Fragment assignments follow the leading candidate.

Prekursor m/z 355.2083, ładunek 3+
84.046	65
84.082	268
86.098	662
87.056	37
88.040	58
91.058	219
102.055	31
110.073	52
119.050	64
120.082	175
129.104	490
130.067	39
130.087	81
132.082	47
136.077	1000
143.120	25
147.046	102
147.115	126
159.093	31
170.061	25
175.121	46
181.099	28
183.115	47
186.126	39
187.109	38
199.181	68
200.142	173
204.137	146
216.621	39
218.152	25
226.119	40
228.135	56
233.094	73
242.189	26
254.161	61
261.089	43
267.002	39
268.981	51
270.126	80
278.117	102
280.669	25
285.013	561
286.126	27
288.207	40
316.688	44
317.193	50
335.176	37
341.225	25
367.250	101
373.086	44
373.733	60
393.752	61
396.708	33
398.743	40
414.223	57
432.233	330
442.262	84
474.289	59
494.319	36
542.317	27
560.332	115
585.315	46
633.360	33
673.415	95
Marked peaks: {"immonium K-NH3": 84.08, "immonium L/I": 86.10, "immonium N": 87.06, "y1-H2O": 129.10, "y1-NH3": 130.09, "immonium Y": 136.08, "y1": 147.12, "y2-H2O": 186.13, "y2-NH3": 187.11, "int NL-CO": 200.14, "y2": 204.14, "y4^2": 216.62, "int NL": 228.14, "int LK": 242.19, "b2-NH3": 261.09, "b2": 278.12, "y5^2": 280.67, "int PMG": 286.13, "b5^2": 316.69, "y3": 335.18, "int NLL": 341.23, "y7^2": 393.75, "y4-H2O": 414.22, "y4": 432.23, "y8-NH3^2": 442.26, "y5": 560.33, "y6": 673.42}
Peptide call: YNLLKPMGK
Reliability: confident, 99%
Alternatives: none found
Elemental formula: C49H82N12O12S
Error: +12.7 ppm
Share of listed intensity explained: 62%
From protein: Synaptic vesicle membrane protein VAT-1 homolog (VAT1, Q99536)
Residues the ladder does not order: Y1-N2

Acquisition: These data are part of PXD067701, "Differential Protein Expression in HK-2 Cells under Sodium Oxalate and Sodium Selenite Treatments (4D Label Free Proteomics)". The material is from Homo sapiens. Experimental condition: strain: HK-2; material: cells; treatment: sodium oxalate. The digestion used trypsin. Precursors were fragmented using HCD; instrument: Q Exactive.